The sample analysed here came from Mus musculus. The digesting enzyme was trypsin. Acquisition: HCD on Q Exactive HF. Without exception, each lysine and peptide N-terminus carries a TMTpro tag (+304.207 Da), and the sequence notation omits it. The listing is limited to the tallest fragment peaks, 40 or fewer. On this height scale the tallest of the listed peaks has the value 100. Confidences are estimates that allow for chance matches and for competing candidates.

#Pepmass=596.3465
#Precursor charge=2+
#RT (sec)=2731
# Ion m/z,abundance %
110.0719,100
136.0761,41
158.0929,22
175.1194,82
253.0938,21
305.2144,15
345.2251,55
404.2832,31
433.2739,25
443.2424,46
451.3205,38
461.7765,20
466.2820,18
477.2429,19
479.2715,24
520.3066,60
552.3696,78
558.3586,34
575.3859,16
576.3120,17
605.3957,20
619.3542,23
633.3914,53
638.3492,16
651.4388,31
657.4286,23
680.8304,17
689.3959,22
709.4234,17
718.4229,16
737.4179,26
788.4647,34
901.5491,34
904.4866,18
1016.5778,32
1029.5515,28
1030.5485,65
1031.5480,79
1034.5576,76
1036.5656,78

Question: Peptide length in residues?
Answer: It has 7 residues.

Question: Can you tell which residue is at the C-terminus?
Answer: Arginine, written R.

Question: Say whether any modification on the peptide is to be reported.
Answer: No, there is none to report.

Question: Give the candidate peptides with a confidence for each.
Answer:
#1 QWVEGLR (prob. 0.99)

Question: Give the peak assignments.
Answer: y(1) = 175.1194, y(3) = 345.2251, b(1) = 433.2739, b(2) = 619.3542, b(3) = 718.4229, b(5) = 904.4866, y(1)-NH3 = 158.0929, intact tag = 305.2144

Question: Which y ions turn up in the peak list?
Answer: y1 and y3.

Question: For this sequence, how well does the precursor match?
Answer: Calculation gives m/z 596.3439, hence an error of +4.4 ppm.

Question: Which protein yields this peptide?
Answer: 1-phosphatidylinositol 4,5-bisphosphate phosphodiesterase (Plcb4, Q91UZ1), residues 124 to 130.

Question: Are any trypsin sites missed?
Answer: Missed cleavages: none.